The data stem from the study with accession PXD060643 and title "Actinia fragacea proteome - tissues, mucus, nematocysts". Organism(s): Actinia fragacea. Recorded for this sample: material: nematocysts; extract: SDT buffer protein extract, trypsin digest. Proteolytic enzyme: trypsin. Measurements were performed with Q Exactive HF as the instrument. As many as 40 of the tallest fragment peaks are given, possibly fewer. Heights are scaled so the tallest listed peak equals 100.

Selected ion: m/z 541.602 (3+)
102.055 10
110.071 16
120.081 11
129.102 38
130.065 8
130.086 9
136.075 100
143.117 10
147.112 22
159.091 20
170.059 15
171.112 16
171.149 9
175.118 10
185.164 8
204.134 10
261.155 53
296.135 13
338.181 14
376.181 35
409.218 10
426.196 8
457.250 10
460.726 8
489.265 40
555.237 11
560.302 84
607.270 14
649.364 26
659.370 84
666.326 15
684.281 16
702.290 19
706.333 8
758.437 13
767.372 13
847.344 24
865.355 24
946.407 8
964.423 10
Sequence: EEKGEEYVVALDGGK (99%)
Modified residues: none; Monoisotopic mass: 1621.7835 Da; Matched intensity: 74%; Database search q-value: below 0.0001; Protein match: Myosin-10-like (LOC116307794, A0A6P8J216)
Peak identities:
102.055	a1+
129.102	y1-H2O+
130.086	y1-NH3+
136.075	imm Y
143.117	int(VA-CO)
147.112	y1+
171.112	int(VA)
204.134	y2+
261.155	y3+
376.181	y4+
426.196	b4-H2O+
489.265	y5+
555.237	b5-H2O+
560.302	y6+
659.370	y7+
684.281	b6-H2O+
702.290	b6+
758.437	y8+
847.344	b7-H2O+
865.355	b7+
946.407	b8-H2O+
964.423	b8+